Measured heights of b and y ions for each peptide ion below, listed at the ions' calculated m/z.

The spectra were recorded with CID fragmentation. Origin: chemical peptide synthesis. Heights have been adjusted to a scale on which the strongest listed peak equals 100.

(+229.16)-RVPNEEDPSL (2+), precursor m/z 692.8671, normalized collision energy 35
316.187 [3] "y_3"
386.271 [1] "b_1"
413.243 [3] "b_5 2+"
477.764 [4] "b_6 2+"
535.277 [100] "b_7 2+"
583.804 [1] "b_8 2+"
627.320 [3] "b_9 2+"
900.395 [1] "y_8"
954.521 [1] "b_6"
1069.548 [8] "b_7"

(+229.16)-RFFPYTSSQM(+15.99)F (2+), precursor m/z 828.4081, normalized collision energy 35
313.122 [8] "y_2"
386.271 [9] "b_1"
441.180 [2] "y_3"
470.766 [3] "b_5 2+"
521.290 [6] "b_6 2+"
528.212 [3] "y_4"
533.340 [9] "b_2"
564.806 [7] "b_7 2+"
608.322 [17] "b_8 2+"
615.244 [4] "y_5"
672.351 [100] "b_9 2+"
680.408 [48] "b_3"
716.292 [6] "y_6"
745.869 [93] "b_10 2+"
777.461 [12] "b_4"
879.355 [2] "y_7"
940.524 [16] "b_5"
976.408 [22] "y_8"
1041.572 [14] "b_6"
1123.476 [4] "y_9"
1128.604 [9] "b_7"
1215.636 [11] "b_8"
1270.545 [1] "y_10"
1343.695 [16] "b_9"

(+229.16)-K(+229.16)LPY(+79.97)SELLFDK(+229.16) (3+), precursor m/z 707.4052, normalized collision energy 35
294.218 [19] "b_1 2+"
350.760 [50] "b_2 2+"
376.276 [49] "y_1"
399.286 [2] "b_3 2+"
432.773 [1] "y_5 2+"
491.303 [25] "y_2"
520.801 [5] "b_4 2+"
564.317 [5] "b_5 2+"
587.428 [19] "b_1"
628.838 [40] "b_6 2+"
638.371 [69] "y_3"
662.325 [4] "y_8 2+"
685.380 [100] "b_7 2+"
700.512 [11] "b_2"
741.922 [78] "b_8 2+"
751.455 [37] "y_4"
767.394 [4] "y_10 2+"
815.457 [20] "b_9 2+"
864.539 [17] "y_5"
872.970 [59] "b_10 2+"
993.582 [2] "y_6"
1080.614 [3] "y_7"
1256.669 [3] "b_6"
1323.644 [2] "y_8"
1369.753 [1] "b_7"
1420.696 [18] "y_9"
1482.837 [1] "b_8"
1533.780 [3] "y_10"

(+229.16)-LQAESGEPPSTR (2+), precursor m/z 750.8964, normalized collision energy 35
343.254 [7] "b_1"
460.251 [2] "y_4"
471.313 [9] "b_2"
542.350 [6] "b_3"
557.304 [95] "y_5"
671.393 [16] "b_4"
686.347 [1] "y_6"
758.425 [4] "b_5"
815.446 [8] "b_6"
830.400 [13] "y_8"
944.489 [100] "b_7"
959.443 [6] "y_9"
1030.480 [9] "y_10"
1041.541 [2] "b_8"
1158.539 [8] "y_11"
1326.674 [2] "b_11"

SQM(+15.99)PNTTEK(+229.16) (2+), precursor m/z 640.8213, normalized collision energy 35
216.098 [14] "b_2"
363.133 [18] "b_3"
376.276 [11] "y_1"
460.186 [5] "b_4"
505.318 [12] "y_2"
533.276 [77] "y_7 2+"
574.229 [3] "b_5"
597.305 [2] "y_8 2+"
606.366 [11] "y_3"
675.277 [4] "b_6"
707.414 [6] "y_4"
776.324 [3] "b_7"
821.457 [2] "y_5"
905.367 [4] "b_8"
918.509 [100] "y_6"
1065.545 [7] "y_7"